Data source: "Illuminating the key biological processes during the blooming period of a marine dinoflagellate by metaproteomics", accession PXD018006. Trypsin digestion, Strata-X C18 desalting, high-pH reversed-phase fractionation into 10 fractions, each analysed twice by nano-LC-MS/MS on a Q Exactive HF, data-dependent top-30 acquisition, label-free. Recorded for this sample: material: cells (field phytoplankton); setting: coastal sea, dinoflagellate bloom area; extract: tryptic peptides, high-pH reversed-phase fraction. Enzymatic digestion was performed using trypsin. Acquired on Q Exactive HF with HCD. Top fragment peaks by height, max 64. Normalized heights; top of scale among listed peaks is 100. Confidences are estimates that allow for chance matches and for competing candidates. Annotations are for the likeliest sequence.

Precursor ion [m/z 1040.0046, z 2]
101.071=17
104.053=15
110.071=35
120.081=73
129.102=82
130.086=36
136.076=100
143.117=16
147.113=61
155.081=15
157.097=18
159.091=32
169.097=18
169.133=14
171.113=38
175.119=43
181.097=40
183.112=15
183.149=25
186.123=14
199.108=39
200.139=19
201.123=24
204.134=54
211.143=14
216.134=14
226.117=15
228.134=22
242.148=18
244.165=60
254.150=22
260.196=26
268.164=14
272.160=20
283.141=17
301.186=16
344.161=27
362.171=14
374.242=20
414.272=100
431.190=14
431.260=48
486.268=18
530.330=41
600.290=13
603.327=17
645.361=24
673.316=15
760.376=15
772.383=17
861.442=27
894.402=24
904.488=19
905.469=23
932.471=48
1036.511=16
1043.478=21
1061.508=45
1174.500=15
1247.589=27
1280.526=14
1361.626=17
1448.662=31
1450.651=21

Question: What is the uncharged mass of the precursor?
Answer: Using (m/z − 1.00728) × 2, the mass is 2077.995 Da.

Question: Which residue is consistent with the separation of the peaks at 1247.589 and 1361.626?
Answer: The gap is 114.037, which matches asparagine (N), residue mass 114.043.

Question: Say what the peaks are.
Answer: {"y1 +K": 147.113, "y2 +L": 260.196, "y3 +N": 374.242, "y4 +G": 431.260, "y5 +V": 530.330, "y6 +D": 645.361, "y7 +D": 760.376, "y9 +AT": 932.471, "y10 +E": 1061.508, "y11 +W": 1247.589, "y12 +N": 1361.626, "y13 +S": 1448.662, "b2 +VG": 157.097, "y1-NH3": 130.086, "a2": 129.102, "int(GLP)": 268.164, "int(PTY-H2O)": 344.161, "int(PTY)": 362.171, "immonium Y": 136.076, "immonium W": 159.091}

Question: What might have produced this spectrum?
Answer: VGLPTYSNWEATDDVGNLK
Confidence in the match: 0.99
Competing matches: -

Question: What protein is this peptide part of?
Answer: Uncharacterized protein (PCOR1329_LOCUS44869, A0ABN9U3G2, Prorocentrum cordatum), residues 131 to 149.